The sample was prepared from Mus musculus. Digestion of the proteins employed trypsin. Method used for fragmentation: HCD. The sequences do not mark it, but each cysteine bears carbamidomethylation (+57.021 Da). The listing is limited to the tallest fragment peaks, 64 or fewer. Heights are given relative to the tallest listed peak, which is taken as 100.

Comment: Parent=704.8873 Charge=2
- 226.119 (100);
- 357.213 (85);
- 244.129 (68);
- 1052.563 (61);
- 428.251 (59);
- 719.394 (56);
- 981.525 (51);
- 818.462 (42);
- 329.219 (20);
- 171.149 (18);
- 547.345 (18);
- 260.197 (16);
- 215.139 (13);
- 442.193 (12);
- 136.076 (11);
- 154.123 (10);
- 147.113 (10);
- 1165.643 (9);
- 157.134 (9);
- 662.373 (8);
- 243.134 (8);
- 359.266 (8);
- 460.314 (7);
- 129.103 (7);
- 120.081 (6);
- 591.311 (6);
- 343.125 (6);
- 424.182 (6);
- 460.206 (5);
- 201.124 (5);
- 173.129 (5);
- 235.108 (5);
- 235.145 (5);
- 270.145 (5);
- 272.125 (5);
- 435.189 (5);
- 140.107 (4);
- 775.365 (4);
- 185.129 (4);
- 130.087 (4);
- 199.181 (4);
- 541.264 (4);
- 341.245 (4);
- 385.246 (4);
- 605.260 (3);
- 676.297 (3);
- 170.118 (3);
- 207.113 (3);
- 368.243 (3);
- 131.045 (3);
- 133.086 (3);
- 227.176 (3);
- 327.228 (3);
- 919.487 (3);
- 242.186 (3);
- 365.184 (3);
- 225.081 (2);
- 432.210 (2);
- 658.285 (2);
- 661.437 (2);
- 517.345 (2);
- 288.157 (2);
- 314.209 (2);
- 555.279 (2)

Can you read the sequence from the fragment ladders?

Precursor: m/z 704.8873; charge: 2+; neutral mass: 1407.760 Da.

y series read C-terminus first; origin at water plus a proton (19.018):
y1 147.113: +128.095 = K
y2 260.197: +113.084 = L/I
y3 359.266: +99.069 = V
y4 460.314: +101.048 = T
y5 547.345: +87.031 = S
y6 662.373: +115.028 = D
y7 719.394: +57.021 = G
y8 818.462: +99.068 = V
y9 981.525: +163.063 = Y
y10 1052.563: +71.038 = A
y11 1165.643: +113.080 = L/I
What remains between the final y ion and the whole peptide (MH+)? 243.12 = a gap that may be D + K, or R + S (this step gives no order)

Start at 1.007 (a proton) and follow the b series from the N-terminus:
b1 131.045: +130.038 = S with the terminal +43.01
b2 244.129: +113.084 = L/I
b3 357.213: +113.084 = L/I
b4 428.251: +71.038 = A
b5 591.311: +163.060 = Y

The assignment is [+43.0058]-SLIAYVGDSTVLK, and calculation gives its mass as 1407.761 Da. The steps do not tell L from I, so the letters chosen there are not shown by the ladders.

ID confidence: fairly high
Assigned peaks: 129.103 -> y1-H2O, 130.087 -> y1-NH3, 131.045 -> b1, 136.076 -> Imm-Y, 147.113 -> y1, 157.134 -> internal IA-CO, 173.129 -> internal TV-CO, 185.129 -> internal IA, 199.181 -> internal LI-CO, 201.124 -> internal TV, 207.113 -> internal AY-CO, 226.119 -> b2-H2O, 227.176 -> internal LI, 235.108 -> internal AY, 242.186 -> y2-H2O, 244.129 -> b2, 260.197 -> y2, 270.145 -> internal STV-H2O, 272.125 -> internal VGD, 288.157 -> internal STV, 314.209 -> internal TVL, 329.219 -> a3, 357.213 -> b3, 359.266 -> y3, 428.251 -> b4, 435.189 -> internal YVGD, 460.314 -> y4, 547.345 -> y5, 591.311 -> b5, 662.373 -> y6, 719.394 -> y7, 818.462 -> y8, 981.525 -> y9, 1052.563 -> y10, 1165.643 -> y11